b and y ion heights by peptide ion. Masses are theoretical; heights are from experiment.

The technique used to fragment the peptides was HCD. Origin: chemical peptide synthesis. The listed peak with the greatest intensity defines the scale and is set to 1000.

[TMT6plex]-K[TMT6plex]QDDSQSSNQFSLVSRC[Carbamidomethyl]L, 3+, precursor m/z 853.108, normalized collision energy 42
1397.684 [50] <y12>
1310.652 [40] <y11>
1223.620 [40] <y10>
1160.631 [40] <b6>
1109.577 [80] <y9>
1032.573 [30] <b5>
981.519 [130] <y8>
945.541 [160] <b4>
834.450 [280] <y7>
830.514 [90] <b3>
788.902 [110] <b10++>
747.418 [140] <y6>
724.873 [150] <b9++>
667.851 [70] <b8++>
634.334 [220] <y5>
624.335 [130] <b7++>
587.428 [250] <b1>
580.819 [320] <b6++>
535.266 [160] <y4>
516.790 [180] <b5++>
473.274 [1000] <b4++>
415.760 [480] <b3++>
358.247 [90] <b2++>
294.218 [120] <b1++>
292.133 [230] <y2>
132.102 [60] <y1>

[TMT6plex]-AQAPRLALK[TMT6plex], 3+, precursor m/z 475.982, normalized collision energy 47
866.541 [20] <b6>
673.481 [120] <y4>
597.356 [40] <b4>
563.369 [20] <y8++>
560.397 [290] <y3>
500.303 [650] <b3>
499.340 [30] <y7++>
489.360 [330] <y2>
469.293 [40] <b7++>
463.821 [40] <y6++>
433.774 [20] <b6++>
429.266 [1000] <b2>
377.232 [180] <b5++>
376.276 [720] <y1>
301.207 [620] <b1>

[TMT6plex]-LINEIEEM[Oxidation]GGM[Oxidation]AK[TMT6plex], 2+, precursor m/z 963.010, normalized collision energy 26
1582.765 [270] <y12>
1549.744 [190] <b12>
1478.707 [140] <b11>
1469.681 [440] <y11>
1355.638 [120] <y10>
1331.671 [80] <b10>
1274.650 [90] <b9>
1226.596 [300] <y9>
1217.629 [270] <b8>
1113.512 [510] <y8>
1070.593 [670] <b7>
984.469 [360] <y7>
941.551 [700] <b6>
855.427 [350] <y6>
812.508 [820] <b5>
791.886 [60] <y12++>
708.391 [410] <y5>
699.424 [910] <b4>
651.370 [100] <y4>
594.348 [100] <y3>
570.381 [380] <b3>
456.338 [1000] <b2>
447.313 [330] <y2>
376.276 [660] <y1>
343.254 [960] <b1>

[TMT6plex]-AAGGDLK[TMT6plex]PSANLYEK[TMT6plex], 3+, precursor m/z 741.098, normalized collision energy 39
1150.631 [790] <y8>
1071.656 [140] <b7>
1053.578 [110] <y7>
966.546 [120] <y6>
961.043 [120] <y14++>
925.525 [100] <y13++>
923.509 [150] <b14++>
895.509 [180] <y5>
858.988 [90] <b13++>
810.990 [410] <y10++>
781.466 [190] <y4>
777.456 [210] <b12++>
754.448 [140] <y9++>
720.914 [450] <b11++>
714.398 [180] <b6>
668.382 [400] <y3>
663.893 [70] <b10++>
628.374 [160] <b9++>
601.314 [1000] <b5>
536.332 [780] <b7++>
505.318 [290] <y2>
486.287 [80] <b4>
429.266 [70] <b3>
376.276 [540] <y1>
372.244 [270] <b2>
301.207 [450] <b1>

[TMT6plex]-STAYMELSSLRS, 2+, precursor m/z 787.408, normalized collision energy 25
1257.614 [140] <y11>
1199.582 [50] <b9>
1156.567 [110] <y10>
1112.550 [80] <b8>
1085.530 [130] <y9>
1025.517 [100] <b7>
922.466 [80] <y8>
912.433 [450] <b6>
791.426 [120] <y7>
783.391 [170] <b5>
734.887 [1000] <b11++>
662.383 [440] <y6>
652.350 [210] <b4>
549.299 [80] <y5>
489.287 [210] <b3>
462.267 [50] <y4>
418.250 [120] <b2>
375.235 [40] <y3>
317.202 [240] <b1>
262.151 [40] <y2>

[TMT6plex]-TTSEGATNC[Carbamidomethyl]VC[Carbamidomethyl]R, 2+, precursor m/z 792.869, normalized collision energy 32
1410.619 [330] <b11>
1254.520 [980] <y11>
1250.588 [350] <b10>
1153.472 [610] <y10>
1151.520 [300] <b9>
1066.440 [300] <y9>
991.489 [320] <b8>
937.398 [1000] <y8>
880.376 [140] <y7>
877.446 [280] <b7>
809.339 [210] <y6>
776.399 [460] <b6>
708.292 [150] <y5>
705.362 [250] <b5>
648.340 [730] <b4>
594.249 [140] <y4>
519.298 [220] <b3>
434.218 [110] <y3>
432.266 [360] <b2>
335.150 [170] <y2>
331.218 [740] <b1>
175.119 [510] <y1>